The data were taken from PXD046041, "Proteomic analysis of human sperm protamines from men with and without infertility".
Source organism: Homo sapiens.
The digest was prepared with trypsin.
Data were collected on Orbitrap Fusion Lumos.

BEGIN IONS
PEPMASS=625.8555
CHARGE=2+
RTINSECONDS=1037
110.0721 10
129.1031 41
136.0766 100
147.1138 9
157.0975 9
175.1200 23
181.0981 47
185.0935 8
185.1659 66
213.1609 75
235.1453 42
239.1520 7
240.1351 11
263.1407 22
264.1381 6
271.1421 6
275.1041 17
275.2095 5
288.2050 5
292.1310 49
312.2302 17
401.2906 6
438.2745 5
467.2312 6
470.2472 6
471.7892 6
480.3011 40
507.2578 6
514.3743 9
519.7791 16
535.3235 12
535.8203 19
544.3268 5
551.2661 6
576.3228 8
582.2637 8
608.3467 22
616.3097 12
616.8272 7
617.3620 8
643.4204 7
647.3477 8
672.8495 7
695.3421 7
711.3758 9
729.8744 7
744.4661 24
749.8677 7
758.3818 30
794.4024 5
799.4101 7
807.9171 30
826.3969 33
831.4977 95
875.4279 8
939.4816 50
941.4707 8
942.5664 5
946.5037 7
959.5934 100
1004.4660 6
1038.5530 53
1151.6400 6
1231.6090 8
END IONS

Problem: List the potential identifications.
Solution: YQKSTELLIR, strong

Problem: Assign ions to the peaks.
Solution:
Imm-Y: 136.0766
y8: 959.5934
y7: 831.4977
b2: 292.1310
y8^2+: 480.3011
y6: 744.4661
y1: 175.1200
y9-NH3^2+: 535.8203
b2-NH3: 275.1041
y9-H2O^2+: 535.3235
y4: 514.3743
y5: 643.4204
y3: 401.2906
y8-NH3^2+: 471.7892
a2: 264.1381
b4: 507.2578
y2: 288.2050
y8-NH3: 942.5664
y9^2+: 544.3268

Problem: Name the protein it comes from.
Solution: Histone H3.3 (H3-3A, P84243), residues 55 to 64; it is shared, with other genes numbering 5.

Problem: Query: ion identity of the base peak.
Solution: m/z 136.0766 corresponds to Imm-Y, i.e. the immonium ion of tyrosine.

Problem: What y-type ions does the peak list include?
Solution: y1, y2, y3, y4, y5, y6, y7, y8 and y9.